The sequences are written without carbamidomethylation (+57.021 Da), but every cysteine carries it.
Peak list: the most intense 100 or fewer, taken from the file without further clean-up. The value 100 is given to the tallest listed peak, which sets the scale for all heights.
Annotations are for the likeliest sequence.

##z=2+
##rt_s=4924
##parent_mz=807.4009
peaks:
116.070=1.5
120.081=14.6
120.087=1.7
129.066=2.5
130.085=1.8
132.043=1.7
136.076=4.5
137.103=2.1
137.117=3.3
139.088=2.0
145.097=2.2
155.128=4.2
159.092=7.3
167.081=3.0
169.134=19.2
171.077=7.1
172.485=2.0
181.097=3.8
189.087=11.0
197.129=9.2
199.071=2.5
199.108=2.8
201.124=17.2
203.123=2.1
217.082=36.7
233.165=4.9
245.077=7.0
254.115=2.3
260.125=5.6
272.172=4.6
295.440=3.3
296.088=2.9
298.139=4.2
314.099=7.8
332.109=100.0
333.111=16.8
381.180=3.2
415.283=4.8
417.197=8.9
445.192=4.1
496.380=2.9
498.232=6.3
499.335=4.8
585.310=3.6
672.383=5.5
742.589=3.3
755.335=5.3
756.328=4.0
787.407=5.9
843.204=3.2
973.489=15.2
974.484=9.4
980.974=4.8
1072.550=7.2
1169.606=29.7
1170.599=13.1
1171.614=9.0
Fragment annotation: 155.128 y1 +K[Label:13C(6)15N(2)], 415.283 y3 +FL, 672.383 y5 +QE, 787.407 y6 +D, 973.489 y7 +W, 1072.550 y8 +V, 1169.606 y9 +P, 585.310 y9++, 217.082 b2 +TD, 332.109 b3 +D, 445.192 b4 +I, 137.117 y1-H2O, 199.071 b2-H2O, 314.099 b3-H2O, 189.087 a2, 417.197 a4, 169.134 internal-PV-CO, 197.129 internal-PV, 498.232 internal-PVWD, 755.335 internal-PVWDQE, 120.081 F immonium, 159.092 W immonium, 333.111 b3 isotope, 974.484 y7 isotope
Peptide: TDDIPVWDQEFLK[Label:13C(6)15N(2)]
Chance of being right: 0.99
Mods: a heavy SILAC label on K13; Calculated mass: 1612.7864 Da; Mass error: +0.5 ppm; Matched intensity: 71%; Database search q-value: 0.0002; Precursor neutral mass: 1612.787 Da

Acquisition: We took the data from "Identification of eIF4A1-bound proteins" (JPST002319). Organism: Homo sapiens. Experimental condition: strain: HEK293; material: cells; extract: streptavidin pulldown; silac mix: light naive cells vs heavy SBP-tagged eIF4A1-expressing cells. Digested with trypsin. Instrument: Q Exactive.